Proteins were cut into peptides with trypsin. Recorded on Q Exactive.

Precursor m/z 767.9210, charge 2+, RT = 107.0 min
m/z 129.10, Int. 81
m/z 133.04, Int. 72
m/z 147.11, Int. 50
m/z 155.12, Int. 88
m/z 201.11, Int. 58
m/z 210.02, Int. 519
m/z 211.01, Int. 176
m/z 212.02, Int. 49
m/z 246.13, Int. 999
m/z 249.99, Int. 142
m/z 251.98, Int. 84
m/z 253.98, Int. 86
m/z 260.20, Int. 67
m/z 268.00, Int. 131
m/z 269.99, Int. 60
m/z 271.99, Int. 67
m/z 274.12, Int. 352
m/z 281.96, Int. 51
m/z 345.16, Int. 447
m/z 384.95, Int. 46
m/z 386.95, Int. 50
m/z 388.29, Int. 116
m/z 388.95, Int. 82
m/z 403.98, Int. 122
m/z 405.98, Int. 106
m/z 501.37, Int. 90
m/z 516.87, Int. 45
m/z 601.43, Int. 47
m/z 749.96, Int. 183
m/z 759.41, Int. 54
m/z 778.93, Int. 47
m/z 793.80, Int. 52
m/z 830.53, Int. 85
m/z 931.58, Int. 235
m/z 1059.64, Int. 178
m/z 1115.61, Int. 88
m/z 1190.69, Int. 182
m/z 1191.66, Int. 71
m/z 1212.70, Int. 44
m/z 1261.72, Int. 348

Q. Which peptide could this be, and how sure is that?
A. C(cam)IAMQTTDLLKLK [very strong]

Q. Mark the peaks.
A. 147.11 is y1, 260.20 is y2, 388.29 is y3, 501.37 is y4, 830.53 is y7, 931.58 is y8, 1059.64 is y9, 1261.72 is y11, 274.12 is b2, 345.16 is b3, 129.10 is y1-H2O, 133.04 is a1, 246.13 is a2, 759.41 is prec-NH3(2+)

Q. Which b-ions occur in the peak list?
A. b2 and b3.